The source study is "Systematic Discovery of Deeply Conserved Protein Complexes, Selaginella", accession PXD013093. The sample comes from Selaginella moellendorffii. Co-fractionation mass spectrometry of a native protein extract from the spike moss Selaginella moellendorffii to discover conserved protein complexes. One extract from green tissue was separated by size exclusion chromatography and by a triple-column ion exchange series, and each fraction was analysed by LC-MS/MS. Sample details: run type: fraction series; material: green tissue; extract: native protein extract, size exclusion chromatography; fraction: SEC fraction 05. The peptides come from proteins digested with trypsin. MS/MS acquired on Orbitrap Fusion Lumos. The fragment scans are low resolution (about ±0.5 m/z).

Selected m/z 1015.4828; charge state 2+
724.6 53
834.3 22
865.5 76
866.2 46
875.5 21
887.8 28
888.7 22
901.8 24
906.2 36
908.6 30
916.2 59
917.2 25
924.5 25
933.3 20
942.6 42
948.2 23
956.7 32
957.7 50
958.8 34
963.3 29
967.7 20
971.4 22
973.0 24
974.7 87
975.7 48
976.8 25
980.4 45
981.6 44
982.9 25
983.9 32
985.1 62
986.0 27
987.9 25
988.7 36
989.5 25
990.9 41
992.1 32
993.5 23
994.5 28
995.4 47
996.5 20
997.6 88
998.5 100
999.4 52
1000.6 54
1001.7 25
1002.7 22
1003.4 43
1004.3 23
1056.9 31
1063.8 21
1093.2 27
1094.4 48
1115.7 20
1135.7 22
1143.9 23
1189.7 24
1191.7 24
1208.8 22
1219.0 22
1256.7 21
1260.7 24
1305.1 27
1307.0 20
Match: no reliable match
Neutral mass: 2028.951 Da